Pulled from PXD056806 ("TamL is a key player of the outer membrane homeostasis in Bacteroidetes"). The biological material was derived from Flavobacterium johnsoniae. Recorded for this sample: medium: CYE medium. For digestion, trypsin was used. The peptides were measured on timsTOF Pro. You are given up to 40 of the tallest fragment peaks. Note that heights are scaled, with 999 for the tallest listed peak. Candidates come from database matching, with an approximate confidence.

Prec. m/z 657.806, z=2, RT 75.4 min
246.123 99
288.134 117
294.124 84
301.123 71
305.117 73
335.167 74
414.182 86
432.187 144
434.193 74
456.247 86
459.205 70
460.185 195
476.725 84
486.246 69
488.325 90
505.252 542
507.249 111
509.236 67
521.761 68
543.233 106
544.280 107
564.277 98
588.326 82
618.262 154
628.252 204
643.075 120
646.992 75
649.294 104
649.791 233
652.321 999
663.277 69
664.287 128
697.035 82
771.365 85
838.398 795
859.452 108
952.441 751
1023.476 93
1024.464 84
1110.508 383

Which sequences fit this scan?
GFSANWFGSWR
Est. probability: 99%

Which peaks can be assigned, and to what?
460.19 (b5-NH3); 476.73 (y7++); 505.25 (y4); 649.29 (p-NH3++); 652.32 (y5); 838.40 (y6); 952.44 (y7); 1023.48 (y8); 1110.51 (y9)

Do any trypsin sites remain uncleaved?
No site was missed.

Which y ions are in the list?
y4, y5, y6, y7, y8 and y9.

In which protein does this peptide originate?
Iron complex outermembrane recepter protein (SAMN05444388_101738, A0A1M5H7Y5), residues 540 to 550; it is shared, with other genes numbering 1.

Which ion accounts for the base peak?
The ion y5 gives the peak at m/z 652.321; it corresponds to the last 5 residues (FGSWR), charge 1+.